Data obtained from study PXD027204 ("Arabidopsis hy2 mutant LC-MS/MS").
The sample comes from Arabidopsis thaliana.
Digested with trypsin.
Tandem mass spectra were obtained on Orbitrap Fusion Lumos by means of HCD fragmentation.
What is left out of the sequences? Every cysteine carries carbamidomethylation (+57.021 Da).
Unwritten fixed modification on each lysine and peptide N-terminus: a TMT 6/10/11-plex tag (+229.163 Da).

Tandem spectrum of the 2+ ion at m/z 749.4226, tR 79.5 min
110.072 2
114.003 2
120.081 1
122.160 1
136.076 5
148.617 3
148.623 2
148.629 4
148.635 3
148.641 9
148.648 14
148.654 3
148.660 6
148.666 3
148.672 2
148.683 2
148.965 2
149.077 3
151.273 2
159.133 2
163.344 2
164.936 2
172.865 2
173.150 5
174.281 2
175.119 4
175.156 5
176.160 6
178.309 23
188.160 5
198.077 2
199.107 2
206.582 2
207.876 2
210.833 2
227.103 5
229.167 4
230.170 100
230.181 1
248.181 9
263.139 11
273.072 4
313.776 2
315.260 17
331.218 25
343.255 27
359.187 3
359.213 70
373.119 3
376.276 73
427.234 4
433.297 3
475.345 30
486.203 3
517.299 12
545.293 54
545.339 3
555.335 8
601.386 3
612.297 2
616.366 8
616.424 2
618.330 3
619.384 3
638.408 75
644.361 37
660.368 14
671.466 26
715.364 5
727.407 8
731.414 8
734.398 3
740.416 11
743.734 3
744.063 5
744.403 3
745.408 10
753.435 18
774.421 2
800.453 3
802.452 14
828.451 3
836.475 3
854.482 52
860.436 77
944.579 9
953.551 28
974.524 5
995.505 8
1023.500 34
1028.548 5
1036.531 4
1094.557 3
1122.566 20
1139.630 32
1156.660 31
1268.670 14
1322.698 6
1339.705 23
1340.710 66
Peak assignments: 376.276 is y_1, 475.345 is y_2, 638.408 is y_3, 753.435 is y_4, 854.482 is y_5, 953.551 is y_6, 1139.630 is y_7, 359.213 is b_1, 545.293 is b_2, 644.361 is b_3, 745.408 is b_4, 860.436 is b_5, 1023.500 is b_6, 1122.566 is b_7, 836.475 is y_5-H2O, 331.218 is a_1, 517.299 is a_2, 616.366 is a_3, 995.505 is a_6, 740.416 is precursor-H2O^2, 263.139 is int YV, 136.076 is Y immonium, 230.170 is tag ion
Proposed sequence: EWVTDYVK, confident
Modifications: only the fixed ones; Calculated mass: 1496.8281 Da; Mass error: +1.7 ppm; Matched intensity: 61%; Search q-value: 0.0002; Precursor neutral mass: 1496.831 Da